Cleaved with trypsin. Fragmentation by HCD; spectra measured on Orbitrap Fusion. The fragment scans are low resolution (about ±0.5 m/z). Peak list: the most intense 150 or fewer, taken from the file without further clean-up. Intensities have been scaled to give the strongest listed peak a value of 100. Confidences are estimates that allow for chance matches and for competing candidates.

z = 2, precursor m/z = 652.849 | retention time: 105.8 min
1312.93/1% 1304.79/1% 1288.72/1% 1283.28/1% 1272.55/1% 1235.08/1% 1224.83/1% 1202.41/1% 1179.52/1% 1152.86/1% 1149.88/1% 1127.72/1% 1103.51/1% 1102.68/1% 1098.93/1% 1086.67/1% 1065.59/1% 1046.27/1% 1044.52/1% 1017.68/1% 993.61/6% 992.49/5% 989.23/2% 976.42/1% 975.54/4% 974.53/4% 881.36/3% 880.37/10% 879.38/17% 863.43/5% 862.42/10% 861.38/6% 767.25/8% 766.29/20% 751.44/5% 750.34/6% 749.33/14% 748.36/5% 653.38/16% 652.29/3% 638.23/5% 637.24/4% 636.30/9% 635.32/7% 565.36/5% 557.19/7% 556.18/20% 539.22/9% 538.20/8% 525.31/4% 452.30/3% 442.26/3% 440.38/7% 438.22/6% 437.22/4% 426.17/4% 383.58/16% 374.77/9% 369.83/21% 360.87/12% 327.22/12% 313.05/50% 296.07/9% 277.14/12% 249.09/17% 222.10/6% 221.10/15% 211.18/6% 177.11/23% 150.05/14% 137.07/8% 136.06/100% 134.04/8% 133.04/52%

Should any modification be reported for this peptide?
Negative.

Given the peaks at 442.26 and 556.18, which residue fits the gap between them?
A gap of 113.92 fits asparagine (N), residue mass 114.04.

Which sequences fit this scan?
QIAENPILLYM
Estimated probability: 99%

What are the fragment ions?
133.04 y1-NH3, 136.06 Y immonium, 150.05 y1, 296.07 b3-NH3, 313.05 y2 or b3, 426.17 y3, 442.26 b4, 538.20 b5-H2O, 539.22 y4, 556.18 b5, 557.19 b5 13C, 635.32 b6-H2O, 636.30 b6-NH3, 637.24 b6-NH3 13C, 748.36 b7-H2O, 749.33 y6, 750.34 y6 13C, 766.29 b7, 767.25 b7 13C, 861.38 b8-H2O, 862.42 b8-NH3, 879.38 b8, 880.37 b8 13C